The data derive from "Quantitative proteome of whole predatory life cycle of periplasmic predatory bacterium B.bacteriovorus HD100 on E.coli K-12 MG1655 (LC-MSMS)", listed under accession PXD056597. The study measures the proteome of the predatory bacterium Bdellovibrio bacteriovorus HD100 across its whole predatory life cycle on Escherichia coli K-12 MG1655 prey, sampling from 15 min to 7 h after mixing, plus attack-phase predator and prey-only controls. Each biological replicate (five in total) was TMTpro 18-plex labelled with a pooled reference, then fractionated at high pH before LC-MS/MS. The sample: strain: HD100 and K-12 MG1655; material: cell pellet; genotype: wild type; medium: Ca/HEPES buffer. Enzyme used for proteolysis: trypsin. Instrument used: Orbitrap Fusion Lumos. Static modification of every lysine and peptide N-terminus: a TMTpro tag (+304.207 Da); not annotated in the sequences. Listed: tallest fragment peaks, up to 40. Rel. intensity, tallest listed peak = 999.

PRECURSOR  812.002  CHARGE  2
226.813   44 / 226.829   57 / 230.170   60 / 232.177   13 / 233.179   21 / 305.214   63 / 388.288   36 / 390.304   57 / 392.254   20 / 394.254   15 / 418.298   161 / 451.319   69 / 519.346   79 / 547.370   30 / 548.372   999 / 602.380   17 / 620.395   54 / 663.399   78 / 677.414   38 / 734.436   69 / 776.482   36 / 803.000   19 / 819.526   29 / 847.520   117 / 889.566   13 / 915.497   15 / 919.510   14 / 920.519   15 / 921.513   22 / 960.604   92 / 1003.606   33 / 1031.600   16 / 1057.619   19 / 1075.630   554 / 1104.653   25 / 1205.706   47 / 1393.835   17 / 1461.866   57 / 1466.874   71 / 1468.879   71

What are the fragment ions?
451.319 = y_1 | 548.372 = y_2 | 663.399 = y_3 | 776.482 = y_4 | 889.566 = y_5 | 1003.606 = y_7 | 1104.653 = y_8 | 1205.706 = y_9 | 418.298 = b_1 | 519.346 = b_2 | 620.395 = b_3 | 677.414 = b_4 | 734.436 = b_5 | 847.520 = b_6 | 960.604 = b_7 | 1075.630 = b_8 | 602.380 = b_3-H2O | 1057.619 = b_8-H2O | 390.304 = a_1 | 819.526 = a_6 | 803.000 = parent-H2O++ | 305.214 = whole tag

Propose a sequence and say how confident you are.
LTTGGLLDPK
Confidence: confident, 99%

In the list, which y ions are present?
y1, y2, y3, y4, y5, y7, y8 and y9.